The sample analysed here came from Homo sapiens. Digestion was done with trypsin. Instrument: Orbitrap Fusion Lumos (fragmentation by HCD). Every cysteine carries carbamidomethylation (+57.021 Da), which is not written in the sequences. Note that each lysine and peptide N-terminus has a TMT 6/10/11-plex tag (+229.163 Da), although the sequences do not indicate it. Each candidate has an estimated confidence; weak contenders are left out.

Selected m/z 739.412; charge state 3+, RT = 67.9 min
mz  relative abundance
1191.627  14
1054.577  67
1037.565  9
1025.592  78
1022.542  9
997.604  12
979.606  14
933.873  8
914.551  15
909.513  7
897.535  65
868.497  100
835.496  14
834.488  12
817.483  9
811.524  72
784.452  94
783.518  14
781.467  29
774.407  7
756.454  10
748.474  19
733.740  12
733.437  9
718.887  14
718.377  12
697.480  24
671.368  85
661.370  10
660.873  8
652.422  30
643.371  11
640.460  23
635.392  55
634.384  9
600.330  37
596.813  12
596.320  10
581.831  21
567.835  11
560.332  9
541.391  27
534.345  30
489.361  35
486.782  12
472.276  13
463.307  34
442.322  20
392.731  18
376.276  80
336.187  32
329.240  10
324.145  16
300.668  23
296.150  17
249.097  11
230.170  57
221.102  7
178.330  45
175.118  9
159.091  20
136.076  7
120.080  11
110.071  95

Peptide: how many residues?
Residue count: 15.

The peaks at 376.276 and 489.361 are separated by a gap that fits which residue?
With a residue mass of 113.084, leucine or isoleucine (L/I) matches the gap of 113.085.

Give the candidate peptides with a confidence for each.
GGQQALLQHWSEYIK, very high, 99%

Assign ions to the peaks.
868.497 y5
110.071 imm H
784.452 b6
671.368 b5
376.276 y1
1025.592 b8
1054.577 y6
897.535 b7
230.170 whole tag
635.392 y3-NH3
600.330 b4
489.361 y2
652.422 y3
781.467 y4
581.831 b9^2
159.091 imm W
296.150 HW-CO internal
324.145 HW internal
1191.627 y7
472.276 b3
733.740 precursor-NH3^3
718.377 b11^2
997.604 a8
643.371 a5
596.320 y7^2
756.454 a6
136.076 imm Y